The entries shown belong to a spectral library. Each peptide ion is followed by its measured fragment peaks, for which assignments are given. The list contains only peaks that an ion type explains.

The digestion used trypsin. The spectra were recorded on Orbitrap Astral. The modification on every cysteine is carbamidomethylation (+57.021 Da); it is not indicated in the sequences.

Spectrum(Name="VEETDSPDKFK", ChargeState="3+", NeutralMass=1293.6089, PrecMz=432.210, data=[(129.102, 41, "y1-H2O"), (201.123, 100, "a2"), (229.117, 22, "b2"), (294.181, 22, "y2"), (352.192, 22, "y6-H2O 2+"), (361.197, 30, "y6 2+"), (422.276, 23, "y3"), (524.749, 25, "y9-H2O 2+"), (525.251, 26, "y9-H2O 2+ 13C"), (589.272, 24, "y10-H2O 2+"), (598.278, 27, "y10 2+"), (634.355, 27, "y5"), (721.386, 26, "y6"), (836.412, 28, "y7")])
Assignment confidence: very high, 99%

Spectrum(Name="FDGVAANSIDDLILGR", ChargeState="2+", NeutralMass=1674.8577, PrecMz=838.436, data=[(120.081, 100, "F immonium"), (129.102, 34, "internal GV-CO"), (157.097, 18, "internal GV"), (175.118, 40, "y1"), (232.140, 20, "y2"), (235.108, 21, "a2"), (263.102, 45, "b2"), (272.123, 19, "internal DGV"), (320.124, 71, "b3"), (343.161, 18, "internal DGVA"), (344.156, 24, "internal AANS"), (345.224, 33, "y3"), (391.197, 52, "a4"), (419.191, 24, "b4"), (571.393, 22, "y5"), (686.417, 18, "y6"), (801.445, 18, "y7"), (914.527, 17, "y8"), (1001.560, 51, "y9"), (1115.603, 51, "y10"), (1186.640, 57, "y11"), (1257.677, 67, "y12")])
Assignment confidence: very high, 99%

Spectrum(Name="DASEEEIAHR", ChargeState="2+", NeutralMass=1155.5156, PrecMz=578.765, data=[(159.076, 69, "a2"), (175.119, 41, "y1"), (187.071, 60, "b2"), (256.092, 28, "b3-H2O"), (274.103, 22, "b3"), (312.177, 49, "y2"), (383.214, 80, "y3"), (433.210, 19, "y7-H2O 2+"), (485.732, 45, "y8 2+"), (496.298, 42, "y4"), (625.340, 58, "y5"), (754.383, 100, "y6"), (883.426, 23, "y7"), (970.461, 40, "y8")])
Assignment confidence: very high, 99%